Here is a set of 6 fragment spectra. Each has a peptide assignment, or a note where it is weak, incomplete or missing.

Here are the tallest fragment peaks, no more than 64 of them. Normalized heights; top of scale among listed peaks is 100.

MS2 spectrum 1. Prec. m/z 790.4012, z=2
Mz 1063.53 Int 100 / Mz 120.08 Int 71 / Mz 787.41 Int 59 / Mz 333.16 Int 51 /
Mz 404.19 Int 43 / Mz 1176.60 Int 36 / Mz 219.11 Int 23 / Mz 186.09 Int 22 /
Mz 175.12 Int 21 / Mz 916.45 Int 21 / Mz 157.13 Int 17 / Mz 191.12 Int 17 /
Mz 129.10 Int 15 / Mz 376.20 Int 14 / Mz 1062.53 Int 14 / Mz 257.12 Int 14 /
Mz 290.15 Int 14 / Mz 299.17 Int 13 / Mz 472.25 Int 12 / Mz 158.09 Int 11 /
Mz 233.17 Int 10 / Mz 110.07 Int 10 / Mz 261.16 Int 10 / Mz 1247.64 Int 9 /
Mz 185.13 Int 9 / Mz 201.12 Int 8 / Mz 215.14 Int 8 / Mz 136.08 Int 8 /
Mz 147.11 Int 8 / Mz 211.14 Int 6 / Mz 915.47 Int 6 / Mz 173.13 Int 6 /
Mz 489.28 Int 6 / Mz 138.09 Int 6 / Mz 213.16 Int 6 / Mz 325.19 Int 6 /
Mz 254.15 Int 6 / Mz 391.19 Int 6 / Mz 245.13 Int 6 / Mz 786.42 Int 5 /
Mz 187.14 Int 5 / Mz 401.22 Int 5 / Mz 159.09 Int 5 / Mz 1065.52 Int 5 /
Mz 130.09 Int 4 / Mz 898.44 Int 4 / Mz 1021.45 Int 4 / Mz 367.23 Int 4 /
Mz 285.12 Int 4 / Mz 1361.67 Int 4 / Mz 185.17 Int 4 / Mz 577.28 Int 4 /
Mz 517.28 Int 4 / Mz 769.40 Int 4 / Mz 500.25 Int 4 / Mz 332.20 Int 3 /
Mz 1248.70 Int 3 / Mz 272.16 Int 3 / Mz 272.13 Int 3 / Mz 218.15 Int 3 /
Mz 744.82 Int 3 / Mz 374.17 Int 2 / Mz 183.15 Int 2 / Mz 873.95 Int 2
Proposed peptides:
* FANAIFEPLWTN[+0.9840]R 99%
Modifications: deamidation on N12
Elemental formula: C75H106N18O20
Precursor mass error: +3.0 ppm
Intensity explained: 79%
Backbone bonds with an ion: 10 of 12
Organism: Bacillus subtilis
Neutral mass: 1578.788 Da
Peak identities: immonium F = 120.08; int AI-CO = 157.13; y1-NH3 = 158.09; immonium W = 159.09; y1 = 175.12; int PL-CO = 183.15; int AI = 185.13; int AN = 186.09; a2 = 191.12; int PL = 211.14; b2 = 219.11; int IF-CO = 233.17; int ANA = 257.12; int IF = 261.16; y2-H2O = 272.13; y2 = 290.15; int NAI = 299.17; int AIF = 332.20; b3 = 333.16; y3-NH3 = 374.17; a4 = 376.20; y3 = 391.19; int LWT = 401.22; b4 = 404.19; a5 = 489.28; b5-NH3 = 500.25; b5 = 517.28; y4 = 577.28; y6-H2O = 769.40; y6 = 787.41; y7-H2O = 898.44; y7 = 916.45; y8 = 1063.53; y9 = 1176.60; y10 = 1247.64; y11 = 1361.67

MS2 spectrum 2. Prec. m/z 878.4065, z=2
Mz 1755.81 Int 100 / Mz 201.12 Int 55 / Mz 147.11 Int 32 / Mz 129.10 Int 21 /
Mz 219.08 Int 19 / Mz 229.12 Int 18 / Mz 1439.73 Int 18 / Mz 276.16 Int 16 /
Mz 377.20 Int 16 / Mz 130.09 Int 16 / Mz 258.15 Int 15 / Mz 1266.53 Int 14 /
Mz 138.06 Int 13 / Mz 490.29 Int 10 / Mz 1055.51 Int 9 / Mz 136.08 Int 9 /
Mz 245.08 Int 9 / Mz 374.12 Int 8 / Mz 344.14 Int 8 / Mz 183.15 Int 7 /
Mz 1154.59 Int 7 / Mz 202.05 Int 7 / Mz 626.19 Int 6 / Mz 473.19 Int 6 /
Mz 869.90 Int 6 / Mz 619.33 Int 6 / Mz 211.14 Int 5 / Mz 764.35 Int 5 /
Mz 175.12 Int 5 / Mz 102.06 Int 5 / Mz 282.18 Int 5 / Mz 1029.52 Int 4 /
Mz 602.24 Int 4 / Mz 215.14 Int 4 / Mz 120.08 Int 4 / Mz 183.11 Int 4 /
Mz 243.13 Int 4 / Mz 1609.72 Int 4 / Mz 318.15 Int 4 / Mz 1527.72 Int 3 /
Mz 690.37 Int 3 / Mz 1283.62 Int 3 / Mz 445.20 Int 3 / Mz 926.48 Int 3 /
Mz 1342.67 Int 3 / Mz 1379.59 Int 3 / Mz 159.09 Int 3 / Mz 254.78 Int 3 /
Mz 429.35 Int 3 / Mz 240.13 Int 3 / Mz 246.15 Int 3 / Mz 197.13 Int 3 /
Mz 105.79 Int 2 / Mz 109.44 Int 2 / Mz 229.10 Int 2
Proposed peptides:
* DIDEEVETLAELTEK, carrying a sodium ion in place of a proton (+21.982 Da) at an undetermined site 90%
Organism: Bacillus subtilis
Neutral mass: 1754.798 Da
Peak identities: immonium E = 102.06; y1-H2O = 129.10; y1-NH3 = 130.09; y1 = 147.11; int TL-H2O = 197.13; a2 = 201.12; int TL = 215.14; b2 = 229.12; int EL = 243.13; int DE = 245.08; y2-H2O = 258.15; y2 = 276.16; b3 = 344.14; int DEE = 374.12; y3 = 377.20; b4 = 473.19; y4 = 490.29; b5 = 602.24; y5 = 619.33; y6 = 690.37; y13++ = 764.35; precursor-NH3++ = 869.90; y9 = 1055.51; y10 = 1154.59; b11 = 1266.53; y11 = 1283.62; y13 = 1527.72; b14 = 1609.72; precursor = 1755.81

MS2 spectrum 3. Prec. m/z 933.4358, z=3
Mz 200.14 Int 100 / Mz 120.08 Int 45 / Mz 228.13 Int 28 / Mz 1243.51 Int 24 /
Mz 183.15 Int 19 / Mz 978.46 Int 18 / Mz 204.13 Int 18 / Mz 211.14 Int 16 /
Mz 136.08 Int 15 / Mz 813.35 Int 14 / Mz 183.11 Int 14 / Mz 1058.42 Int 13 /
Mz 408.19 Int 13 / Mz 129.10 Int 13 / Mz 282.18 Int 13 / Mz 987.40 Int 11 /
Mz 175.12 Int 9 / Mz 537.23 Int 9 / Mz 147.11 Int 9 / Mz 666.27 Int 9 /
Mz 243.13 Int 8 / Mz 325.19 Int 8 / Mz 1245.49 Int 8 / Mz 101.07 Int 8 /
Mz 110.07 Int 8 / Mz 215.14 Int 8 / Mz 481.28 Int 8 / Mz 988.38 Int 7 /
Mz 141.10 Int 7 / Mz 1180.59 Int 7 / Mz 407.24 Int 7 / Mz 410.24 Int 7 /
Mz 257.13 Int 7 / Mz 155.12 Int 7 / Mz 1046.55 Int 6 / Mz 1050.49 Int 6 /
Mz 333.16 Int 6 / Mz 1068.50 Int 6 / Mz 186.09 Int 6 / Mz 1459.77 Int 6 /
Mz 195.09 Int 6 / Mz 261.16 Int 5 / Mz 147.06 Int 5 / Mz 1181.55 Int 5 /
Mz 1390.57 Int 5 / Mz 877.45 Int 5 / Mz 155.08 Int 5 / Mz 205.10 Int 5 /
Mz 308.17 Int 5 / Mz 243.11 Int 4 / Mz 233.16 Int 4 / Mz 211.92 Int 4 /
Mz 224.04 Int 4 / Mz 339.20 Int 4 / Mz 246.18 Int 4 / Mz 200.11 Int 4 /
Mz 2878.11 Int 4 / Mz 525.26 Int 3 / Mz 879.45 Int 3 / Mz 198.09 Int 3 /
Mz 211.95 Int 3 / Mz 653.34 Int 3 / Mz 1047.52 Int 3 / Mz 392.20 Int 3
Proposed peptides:
* NIPIAGAAGDQQSALFGQAC[+71.0371]FEEGM[+15.9949]GK picked at isotope +1 90%
Organism: Bacillus subtilis
Neutral mass: 2797.286 Da (M+1 peak)
Peak identities: immonium Q = 101.07; immonium F = 120.08; y1-H2O = 129.10; y1 = 147.11; int IP-CO = 183.15; int GQ = 186.09; a2 = 200.14; y2 = 204.13; int FG = 205.10; int IP = 211.14; b2 = 228.13; int LF-CO = 233.16; int QQ = 257.13; int LF = 261.16; int PIA = 282.18; b3 = 325.19; int FGQ = 333.16; int PIAG = 339.20; y4 = 408.19; int PIAGA = 410.24; int PIAGAA = 481.28; y5 = 537.23; y6 = 666.27; y7 = 813.35; y8 = 987.40; y9 = 1058.42; y11 = 1243.51; y12 = 1390.57

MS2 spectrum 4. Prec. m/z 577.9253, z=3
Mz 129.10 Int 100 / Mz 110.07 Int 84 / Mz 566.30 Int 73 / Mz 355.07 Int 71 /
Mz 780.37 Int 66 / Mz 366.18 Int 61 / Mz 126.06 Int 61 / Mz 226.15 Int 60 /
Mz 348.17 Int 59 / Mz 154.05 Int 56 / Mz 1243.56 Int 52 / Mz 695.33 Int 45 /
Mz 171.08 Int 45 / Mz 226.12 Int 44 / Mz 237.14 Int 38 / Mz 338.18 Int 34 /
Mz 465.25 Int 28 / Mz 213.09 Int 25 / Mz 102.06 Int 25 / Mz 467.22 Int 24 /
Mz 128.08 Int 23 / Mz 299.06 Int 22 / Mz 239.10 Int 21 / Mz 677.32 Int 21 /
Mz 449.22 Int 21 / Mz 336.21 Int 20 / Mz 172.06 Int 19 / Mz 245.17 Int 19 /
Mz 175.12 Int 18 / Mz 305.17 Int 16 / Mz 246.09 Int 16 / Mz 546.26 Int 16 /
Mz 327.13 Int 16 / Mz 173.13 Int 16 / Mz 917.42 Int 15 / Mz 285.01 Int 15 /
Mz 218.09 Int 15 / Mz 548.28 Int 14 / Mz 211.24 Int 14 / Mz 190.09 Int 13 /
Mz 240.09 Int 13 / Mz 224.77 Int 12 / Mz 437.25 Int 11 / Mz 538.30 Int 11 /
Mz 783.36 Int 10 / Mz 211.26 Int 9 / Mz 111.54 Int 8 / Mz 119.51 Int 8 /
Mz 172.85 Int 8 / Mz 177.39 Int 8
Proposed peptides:
* GSVMNPNDHPHGGGE[+14.0157]GR 35%
* anything else 65%
Neutral mass: 1730.754 Da
Peak identities: immonium H = 110.07; y1 = 175.12; b3-H2O = 226.12; y6 = 546.26; y8 = 780.37; y9 = 917.42; y12 = 1243.56

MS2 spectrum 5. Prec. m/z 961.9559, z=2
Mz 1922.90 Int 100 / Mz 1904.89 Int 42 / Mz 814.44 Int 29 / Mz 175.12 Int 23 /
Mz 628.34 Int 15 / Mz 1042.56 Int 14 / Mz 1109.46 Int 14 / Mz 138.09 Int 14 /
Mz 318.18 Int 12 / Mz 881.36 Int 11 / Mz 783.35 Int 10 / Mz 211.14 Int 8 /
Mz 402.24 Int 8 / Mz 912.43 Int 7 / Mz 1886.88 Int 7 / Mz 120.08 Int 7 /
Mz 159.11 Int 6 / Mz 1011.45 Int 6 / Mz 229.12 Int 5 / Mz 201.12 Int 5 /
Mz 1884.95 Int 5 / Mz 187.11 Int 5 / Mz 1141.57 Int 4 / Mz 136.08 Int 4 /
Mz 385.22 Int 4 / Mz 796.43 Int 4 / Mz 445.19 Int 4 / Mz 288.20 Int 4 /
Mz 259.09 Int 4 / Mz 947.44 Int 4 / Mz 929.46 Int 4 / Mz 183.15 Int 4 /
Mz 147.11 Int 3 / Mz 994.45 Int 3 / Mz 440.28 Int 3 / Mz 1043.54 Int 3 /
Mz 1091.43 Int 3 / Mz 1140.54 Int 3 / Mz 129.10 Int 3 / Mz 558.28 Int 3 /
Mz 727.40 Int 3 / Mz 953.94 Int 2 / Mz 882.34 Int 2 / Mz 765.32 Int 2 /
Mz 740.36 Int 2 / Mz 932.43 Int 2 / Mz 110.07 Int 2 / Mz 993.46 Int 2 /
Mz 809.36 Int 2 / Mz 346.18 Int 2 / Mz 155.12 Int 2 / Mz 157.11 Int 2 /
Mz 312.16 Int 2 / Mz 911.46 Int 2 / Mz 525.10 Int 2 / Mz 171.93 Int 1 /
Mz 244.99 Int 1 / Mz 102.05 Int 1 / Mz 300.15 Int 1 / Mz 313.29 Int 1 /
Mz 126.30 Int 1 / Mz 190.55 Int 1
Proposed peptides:
* SVEELVADLDSVPENIR with a calcium ion in place of two protons (+37.947 Da); the site is not settled 90%
Organism: Bacillus subtilis
Neutral mass: 1921.897 Da
Peak identities: immonium E = 102.05; y1-H2O = 157.11; a2 = 159.11; y1 = 175.12; b2 = 187.11; y2 = 288.20; y3-NH3 = 385.22; y3 = 402.24; b4 = 445.19; b5 = 558.28; y5 = 628.34; y6 = 727.40; y7-H2O = 796.43; y7 = 814.44; b8 = 881.36; y8-H2O = 911.46; y8-NH3 = 912.43; y8 = 929.46; b9 = 994.45; y9 = 1042.56; b10 = 1109.46; precursor = 1922.90

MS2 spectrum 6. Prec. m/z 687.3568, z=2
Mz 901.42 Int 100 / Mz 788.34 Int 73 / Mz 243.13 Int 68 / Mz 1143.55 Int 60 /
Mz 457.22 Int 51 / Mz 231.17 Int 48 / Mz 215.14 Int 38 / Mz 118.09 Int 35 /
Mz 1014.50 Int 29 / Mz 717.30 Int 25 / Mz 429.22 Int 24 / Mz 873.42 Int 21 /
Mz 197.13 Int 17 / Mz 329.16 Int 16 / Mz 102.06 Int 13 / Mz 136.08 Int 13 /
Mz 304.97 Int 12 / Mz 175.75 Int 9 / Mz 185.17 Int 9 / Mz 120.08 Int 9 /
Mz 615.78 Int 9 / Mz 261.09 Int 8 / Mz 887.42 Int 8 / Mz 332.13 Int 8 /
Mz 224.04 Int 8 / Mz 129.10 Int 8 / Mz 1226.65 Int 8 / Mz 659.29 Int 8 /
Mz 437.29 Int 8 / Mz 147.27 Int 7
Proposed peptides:
* RGDGAPM[+31.9898]AIIELV 85%
* anything else 15%
Modifications: dioxidation on M7
Elemental formula: C58H100N16O20S
Precursor mass error: -2.2 ppm
Intensity explained: 79%
Backbone bonds with an ion: 8 of 12
Organism: Bacillus subtilis
Neutral mass: 1372.699 Da
Peak identities: immonium E = 102.06; y1 = 118.09; int IE-CO = 215.14; y2 = 231.17; int IE = 243.13; int PM[+31.9898] = 261.09; b3 = 329.16; int APM[+31.9898] = 332.13; a5 = 429.22; b5 = 457.22; b7 = 717.30; b8 = 788.34; b9 = 901.42; b10 = 1014.50; b11 = 1143.55

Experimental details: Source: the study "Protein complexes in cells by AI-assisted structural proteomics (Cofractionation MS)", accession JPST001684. Sample source (organism): Bacillus subtilis subsp. subtilis str. 168. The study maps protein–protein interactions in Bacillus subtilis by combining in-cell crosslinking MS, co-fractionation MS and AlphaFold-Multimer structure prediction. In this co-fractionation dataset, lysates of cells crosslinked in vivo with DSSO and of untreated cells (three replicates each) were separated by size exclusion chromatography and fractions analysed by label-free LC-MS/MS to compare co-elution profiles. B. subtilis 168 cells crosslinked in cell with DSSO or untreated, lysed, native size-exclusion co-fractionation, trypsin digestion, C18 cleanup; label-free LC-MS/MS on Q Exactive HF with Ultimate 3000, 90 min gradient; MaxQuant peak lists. Digest: trypsin.